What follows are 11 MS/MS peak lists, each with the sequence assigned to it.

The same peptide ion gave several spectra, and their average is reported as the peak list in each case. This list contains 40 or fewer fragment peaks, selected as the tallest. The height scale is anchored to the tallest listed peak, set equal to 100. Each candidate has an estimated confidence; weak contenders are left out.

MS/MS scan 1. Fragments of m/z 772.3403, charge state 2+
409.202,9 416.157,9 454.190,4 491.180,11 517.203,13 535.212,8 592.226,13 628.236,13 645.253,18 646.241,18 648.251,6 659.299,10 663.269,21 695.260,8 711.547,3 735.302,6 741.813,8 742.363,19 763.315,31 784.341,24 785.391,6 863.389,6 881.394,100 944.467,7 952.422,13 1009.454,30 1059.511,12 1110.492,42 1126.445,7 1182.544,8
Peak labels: y3 409.202, y6 784.341, y7 881.394, y8 952.422, y9 1009.454, y10 1110.492, b5 535.212, b6 592.226, b7 663.269, y7-H2O 863.389, b4-H2O 416.157, b5-H2O 517.203, b7-H2O 645.253, b7-NH3 646.241, p-H2O++ 763.315
Putative peptide: M(+15.99)NTATGAPPDYFDK
Confidence: very likely
Calculated mass: 1542.6661 Da

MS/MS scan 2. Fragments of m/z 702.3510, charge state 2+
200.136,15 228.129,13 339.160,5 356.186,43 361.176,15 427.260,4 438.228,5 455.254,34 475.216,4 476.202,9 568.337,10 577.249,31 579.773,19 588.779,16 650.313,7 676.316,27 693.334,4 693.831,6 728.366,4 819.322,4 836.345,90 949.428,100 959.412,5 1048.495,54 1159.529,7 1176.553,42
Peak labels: y3 361.176, y4 476.202, y5 577.249, y6 676.316, y7 836.345, y8 949.428, y8++ 475.216, y9 1048.495, y10 1176.553, y10++ 588.779, b2 228.129, b3 356.186, b4 455.254, b5 568.337, b6 728.366, y7-NH3 819.322, y10-NH3 1159.529, y10-H2O++ 579.773, b3-NH3 339.160, b4-NH3 438.228, a2 200.136, a4 427.260, p-H2O++ 693.334, p-NH3++ 693.831
Putative peptide: NIQVIC(+57.02)VTDGER
Confidence: near certain
Calculated mass: 1402.6875 Da | Species: Zea mays

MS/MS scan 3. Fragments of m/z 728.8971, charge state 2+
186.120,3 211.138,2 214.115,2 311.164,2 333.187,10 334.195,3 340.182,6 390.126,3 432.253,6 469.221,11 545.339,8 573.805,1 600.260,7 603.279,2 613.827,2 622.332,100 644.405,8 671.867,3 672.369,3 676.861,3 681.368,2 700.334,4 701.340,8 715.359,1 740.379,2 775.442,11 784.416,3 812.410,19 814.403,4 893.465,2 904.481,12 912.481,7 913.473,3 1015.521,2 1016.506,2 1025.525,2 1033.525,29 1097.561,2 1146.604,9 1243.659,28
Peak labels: y2 333.187, y3 432.253, y4 545.339, y5 644.405, y6 775.442, y7 904.481, y8 1033.525, y9 1146.604, y9++ 573.805, y10 1243.659, y10++ 622.332, y11++ 671.867, b2 214.115, b3 311.164, b9 1025.525, y8-H2O 1015.521, y8-NH3 1016.506, y10-NH3++ 613.827, a2 186.120, internal PI 211.138, internal PIE 340.182, internal EEM 390.126, internal PIEE 469.221, internal PIEEM 600.260, y2 13C 334.195, y11++ 13C 672.369
Putative peptide: NVPIEEMVLVWK
Confidence: near certain
Calculated mass: 1455.7796 Da

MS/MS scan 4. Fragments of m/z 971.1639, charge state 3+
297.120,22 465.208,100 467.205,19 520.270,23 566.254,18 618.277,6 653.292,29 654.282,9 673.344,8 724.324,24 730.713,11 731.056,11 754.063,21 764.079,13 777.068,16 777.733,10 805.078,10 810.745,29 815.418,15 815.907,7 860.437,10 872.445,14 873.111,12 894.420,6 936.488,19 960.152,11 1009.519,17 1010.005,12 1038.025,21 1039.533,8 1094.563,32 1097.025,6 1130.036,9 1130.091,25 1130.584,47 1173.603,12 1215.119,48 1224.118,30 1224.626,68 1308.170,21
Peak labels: y2 297.120, y4 465.208, y5 566.254, y6 653.292, y7 724.324, y9 894.420, b16++ 815.418, b19++ 1009.519, b20++ 1038.025, b21++ 1094.563, b22++ 1130.091, b23++ 1173.603, b24++ 1224.118, b26++ 1308.170, y15-NH3++ 815.907, b24-H2O++ 1215.119, b19++ 13C 1010.005, b22++ 13C 1130.584, b24++ 13C 1224.626
Putative peptide: LQNAVTHGITTAGHDILQFGLASTPAMF
Confidence: very likely
Calculated mass: 2910.4698 Da

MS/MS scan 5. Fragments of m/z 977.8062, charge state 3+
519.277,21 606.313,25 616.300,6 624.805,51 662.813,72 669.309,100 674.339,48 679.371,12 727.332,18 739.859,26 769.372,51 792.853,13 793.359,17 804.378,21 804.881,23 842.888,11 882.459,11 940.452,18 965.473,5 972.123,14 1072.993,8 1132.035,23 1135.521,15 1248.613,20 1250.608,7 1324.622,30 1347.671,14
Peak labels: y5 519.277, y6 606.313, y7 769.372, y8 882.459, y12 1324.622, y12++ 662.813, y13++ 727.332, y14++ 792.853, y21++ 1132.035, b7 669.309, b12 1135.521, b13 1248.613, b14 1347.671, p-NH3+++ 972.123, y14++ 13C 793.359
Putative peptide: PGGLTDQPPTGNIVMEPEDTLYSGSISR
Confidence: very likely
Calculated mass: 2930.3968 Da

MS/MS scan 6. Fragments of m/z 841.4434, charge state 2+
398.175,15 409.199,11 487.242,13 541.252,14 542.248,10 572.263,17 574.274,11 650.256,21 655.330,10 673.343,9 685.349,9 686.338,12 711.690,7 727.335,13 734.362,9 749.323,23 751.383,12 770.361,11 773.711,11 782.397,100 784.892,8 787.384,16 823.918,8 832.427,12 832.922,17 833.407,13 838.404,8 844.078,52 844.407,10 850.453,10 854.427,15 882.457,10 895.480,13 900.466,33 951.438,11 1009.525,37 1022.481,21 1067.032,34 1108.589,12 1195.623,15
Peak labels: y3 409.199, y4 572.263, y5 685.349, y6 782.397, y7 895.480, y8 1009.525, y9 1108.589, y10 1195.623, y13++ 734.362, y14++ 784.892, b5 487.242, b6 574.274, b7 673.343, b8 787.384, b9 900.466, b7-H2O 655.330, b8-NH3 770.361, b9-H2O 882.457, p-H2O++ 832.427, p-NH3++ 832.922
Putative peptide: LTSGQSVNIPIYDFK
Confidence: near certain
Calculated mass: 1680.8723 Da

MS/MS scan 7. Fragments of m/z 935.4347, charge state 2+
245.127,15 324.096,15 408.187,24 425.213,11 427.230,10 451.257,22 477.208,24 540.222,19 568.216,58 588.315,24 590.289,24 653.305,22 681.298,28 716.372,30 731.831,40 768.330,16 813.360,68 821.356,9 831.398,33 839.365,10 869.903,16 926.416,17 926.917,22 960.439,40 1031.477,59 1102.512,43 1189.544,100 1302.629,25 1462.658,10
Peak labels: y3 451.257, y4 588.315, y5 716.372, y6 831.398, y7 960.439, y8 1031.477, y9 1102.512, y10 1189.544, y11 1302.629, y12 1462.658, y12++ 731.831, y13++ 813.360, y14++ 869.903, b2 245.127, b3 408.187, b4 568.216, b5 681.298, b6 768.330, b7 839.365, b7-H2O 821.356, a4 540.222, a5 653.305, p-H2O++ 926.416, internal YC(+57.02) 324.096, p-H2O++ 13C 926.917
Putative peptide: MLYC(+57.02)ISAAEDQHYIR
Confidence: near certain
Calculated mass: 1868.8549 Da

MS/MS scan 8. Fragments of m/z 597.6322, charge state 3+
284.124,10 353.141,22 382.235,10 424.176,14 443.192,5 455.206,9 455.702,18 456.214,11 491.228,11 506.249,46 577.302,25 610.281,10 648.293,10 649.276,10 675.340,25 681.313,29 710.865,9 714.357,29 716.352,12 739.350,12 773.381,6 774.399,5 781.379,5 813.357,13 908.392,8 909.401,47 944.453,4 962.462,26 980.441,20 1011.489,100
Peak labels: y5 577.302, y6 714.357, y9 1011.489, y9++ 506.249, y13++ 675.340, y14++ 710.865, b3 284.124, b7 610.281, b8 681.313, y16-NH3++ 781.379, b4-H2O 353.141, b5-H2O 424.176, internal HAAY 443.192
Putative peptide: PDASAPAAVPAEHAAYPR
Confidence: very likely
Calculated mass: 1789.8747 Da

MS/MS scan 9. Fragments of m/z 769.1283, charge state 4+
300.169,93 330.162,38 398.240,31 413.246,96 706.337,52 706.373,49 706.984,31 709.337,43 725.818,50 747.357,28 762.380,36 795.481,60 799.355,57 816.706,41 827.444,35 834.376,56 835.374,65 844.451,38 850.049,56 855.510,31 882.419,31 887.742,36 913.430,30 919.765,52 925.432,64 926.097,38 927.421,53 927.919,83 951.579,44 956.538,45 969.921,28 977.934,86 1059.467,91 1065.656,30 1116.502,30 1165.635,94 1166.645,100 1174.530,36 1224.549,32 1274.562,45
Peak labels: y6 709.337, y15++ 834.376, y16++ 927.421, y17++ 977.934, y18++ 1059.467, y22++ 1274.562, y22+++ 850.049, y23+++ 887.742, y24+++ 925.432, b2 300.169, b3 413.246, b8 956.538, y13-NH3++ 725.818, b20-NH3++ 1174.530, internal TDI 330.162, y16++ 13C 927.919
Putative peptide: LWLLTTDIYTWAEQLAHGHDQPGHDR
Confidence: very likely
Calculated mass: 3072.4842 Da

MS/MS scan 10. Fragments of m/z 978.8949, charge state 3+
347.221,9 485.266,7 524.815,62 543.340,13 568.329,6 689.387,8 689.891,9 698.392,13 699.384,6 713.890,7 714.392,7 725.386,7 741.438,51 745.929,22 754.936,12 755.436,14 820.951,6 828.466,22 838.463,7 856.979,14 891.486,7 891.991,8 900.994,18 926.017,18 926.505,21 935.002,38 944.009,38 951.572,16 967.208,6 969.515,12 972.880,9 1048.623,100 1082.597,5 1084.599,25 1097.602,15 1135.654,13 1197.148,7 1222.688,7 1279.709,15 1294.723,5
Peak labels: y3 347.221, y5 543.340, y7 741.438, y9 951.572, y10 1048.623, y10++ 524.815, y11 1135.654, y11++ 568.329, y12 1222.688, y13 1279.709, y14++ 713.890, y16++ 820.951, y18++ 926.017, b7 725.386, b8 838.463, b10 1084.599, b12 1294.723, b13++ 698.392, b14++ 754.936, b15++ 828.466, b16++ 856.979, b18++ 944.009, b21++ 1097.602, b13-H2O++ 689.387, b14-H2O++ 745.929, b17-H2O++ 891.486, b17-NH3++ 891.991, b18-H2O++ 935.002, p-H2O+++ 972.880, b13-H2O++ 13C 689.891, y14++ 13C 714.392, b14++ 13C 755.436, y18++ 13C 926.505
Putative peptide: NSQKPGIIFVPLTLFGSSPPIPTPVLSK
Confidence: near certain
Calculated mass: 2933.6630 Da

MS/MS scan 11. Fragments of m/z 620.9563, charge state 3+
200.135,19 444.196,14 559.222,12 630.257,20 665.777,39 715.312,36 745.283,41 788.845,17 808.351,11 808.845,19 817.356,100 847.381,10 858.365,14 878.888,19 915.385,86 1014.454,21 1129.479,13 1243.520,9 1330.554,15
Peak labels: y3 444.196, y4 559.222, y5 630.257, y6 745.283, y7 858.365, y8 915.385, y9 1014.454, y10 1129.479, y11 1243.520, y12 1330.554, y12++ 665.777, y13++ 715.312, y14++ 788.845, y15++ 817.356, b8 847.381, y15-H2O++ 808.351, y15-NH3++ 808.845, a2 200.135
Putative peptide: NIGFVSNDVGLDADHC(+57.02)K
Confidence: near certain
Calculated mass: 1859.8472 Da

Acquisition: The biological material was derived from Zea mays. Fragmentation method: CID.